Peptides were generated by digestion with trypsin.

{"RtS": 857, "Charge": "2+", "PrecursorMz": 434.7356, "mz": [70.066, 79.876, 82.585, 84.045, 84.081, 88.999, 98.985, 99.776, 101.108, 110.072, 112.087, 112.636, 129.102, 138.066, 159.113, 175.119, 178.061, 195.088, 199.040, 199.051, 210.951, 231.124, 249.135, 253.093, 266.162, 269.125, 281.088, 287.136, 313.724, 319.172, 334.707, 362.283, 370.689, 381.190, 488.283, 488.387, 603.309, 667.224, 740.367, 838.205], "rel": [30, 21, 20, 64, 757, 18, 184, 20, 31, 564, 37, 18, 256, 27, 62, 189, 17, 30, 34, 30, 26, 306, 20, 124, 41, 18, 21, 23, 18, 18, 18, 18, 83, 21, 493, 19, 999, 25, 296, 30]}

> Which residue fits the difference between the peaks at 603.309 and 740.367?
For a gap of 137.058, the match is histidine (H), with residue mass 137.059.

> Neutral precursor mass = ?
A neutral mass of 867.457 Da follows from (m/z − 1.00728) × 2.

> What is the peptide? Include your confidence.
1. KHDALER 0.99

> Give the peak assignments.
{"y1": 175.119, "y4": 488.283, "y5": 603.309, "y6": 740.367, "y6++": 370.689, "b2": 266.162, "b3": 381.190, "y2-NH3": 287.136, "b2-NH3": 249.135, "a1": 101.108, "internal HD": 253.093, "Imm-E-H2O": 84.045, "Imm-K-NH3": 84.081, "Imm-H": 110.072, "Imm-R-NH3": 112.087}

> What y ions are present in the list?
y1, y4, y5 and y6.